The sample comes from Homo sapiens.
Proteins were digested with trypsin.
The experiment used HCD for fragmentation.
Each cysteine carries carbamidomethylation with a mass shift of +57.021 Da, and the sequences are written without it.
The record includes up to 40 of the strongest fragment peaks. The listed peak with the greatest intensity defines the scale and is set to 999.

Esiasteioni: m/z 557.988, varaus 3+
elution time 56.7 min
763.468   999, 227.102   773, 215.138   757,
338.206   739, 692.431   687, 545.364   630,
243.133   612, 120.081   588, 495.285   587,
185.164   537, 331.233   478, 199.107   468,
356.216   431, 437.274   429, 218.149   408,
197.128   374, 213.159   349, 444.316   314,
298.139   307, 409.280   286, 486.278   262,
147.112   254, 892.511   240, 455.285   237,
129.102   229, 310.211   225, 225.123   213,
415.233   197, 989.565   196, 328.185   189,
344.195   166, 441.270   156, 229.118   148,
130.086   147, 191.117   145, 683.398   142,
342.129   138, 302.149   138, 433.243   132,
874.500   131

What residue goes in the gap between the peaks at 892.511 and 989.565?
The two peaks differ by 97.054; this matches proline (P), residue mass 97.053.

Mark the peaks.
* 120.081 = imm. F
* 129.102 = y1-H2O
* 130.086 = y1-NH3
* 147.112 = y1
* 185.164 = int LV-CO
* 199.107 = int PE-CO
* 213.159 = int LV
* 215.138 = a2
* 218.149 = y2
* 225.123 = b2-H2O
* 227.102 = int PE
* 229.118 = int LD
* 243.133 = b2
* 298.139 = int PEA
* 328.185 = int VLD
* 331.233 = y3
* 338.206 = b3-H2O
* 342.129 = int DPE
* 356.216 = b3
* 433.243 = int AFTI
* 437.274 = b4-H2O
* 441.270 = int LVLD
* 444.316 = y4
* 455.285 = b4
* 486.278 = y9-H2O²⁺
* 495.285 = y9²⁺
* 545.364 = y5
* 683.398 = b6
* 692.431 = y6
* 763.468 = y7
* 874.500 = y8-H2O
* 892.511 = y8
* 989.565 = y9

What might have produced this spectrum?
- ELLVLDPEAFTILAK, 99%